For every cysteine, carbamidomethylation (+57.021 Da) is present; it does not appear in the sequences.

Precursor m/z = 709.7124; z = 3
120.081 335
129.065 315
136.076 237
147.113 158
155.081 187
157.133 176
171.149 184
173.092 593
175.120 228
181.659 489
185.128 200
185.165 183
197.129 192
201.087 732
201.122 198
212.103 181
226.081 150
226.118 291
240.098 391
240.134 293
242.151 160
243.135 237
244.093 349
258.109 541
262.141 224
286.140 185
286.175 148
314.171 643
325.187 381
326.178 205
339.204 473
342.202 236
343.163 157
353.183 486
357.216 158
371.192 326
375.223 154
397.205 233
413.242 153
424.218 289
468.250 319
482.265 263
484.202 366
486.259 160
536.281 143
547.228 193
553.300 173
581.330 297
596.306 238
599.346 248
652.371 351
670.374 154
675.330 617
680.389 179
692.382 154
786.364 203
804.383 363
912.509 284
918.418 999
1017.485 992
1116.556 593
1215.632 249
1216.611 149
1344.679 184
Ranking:
- AEIVASVLEVVVNEGDQIDK (confidence 99%)
Modifications: none | Monoisotopic mass: 2126.1107 Da | Precursor error: +2.2 ppm | Share of listed intensity explained: 50% | Cleavages seen: 14 of 19 | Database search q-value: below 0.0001 | From protein: Biotinylated protein TB7.3 (Rv3221c, P9WPQ1) | Residues: 7-26 | Order taken from the database: A1-E2, A5-V7, G15-Q17
Annotation: 147.113 -> y1, 173.092 -> a2, 201.087 -> b2, 226.081 -> int NE-H2O, 242.151 -> int QI, 243.135 -> y4-H2O(2+), 244.093 -> int NE, 262.141 -> y2, 286.175 -> a3, 314.171 -> b3, 342.202 -> int EIV, 343.163 -> int VNE, 357.216 -> y3-H2O, 375.223 -> y3, 413.242 -> b4, 486.259 -> y4-NH3, 553.300 -> b6-H2O, 652.371 -> b7-H2O, 670.374 -> b7, 675.330 -> y6, 786.364 -> y7-H2O, 804.383 -> y7, 912.509 -> b9, 918.418 -> y8, 1017.485 -> y9, 1116.556 -> y10, 1215.632 -> y11, 1344.679 -> y12

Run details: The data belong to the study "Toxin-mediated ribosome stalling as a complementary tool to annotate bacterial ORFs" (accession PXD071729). The biological material was derived from Mycobacterium tuberculosis H37Rv. The proteins underwent trypsin digestion. The data come from Orbitrap Eclipse.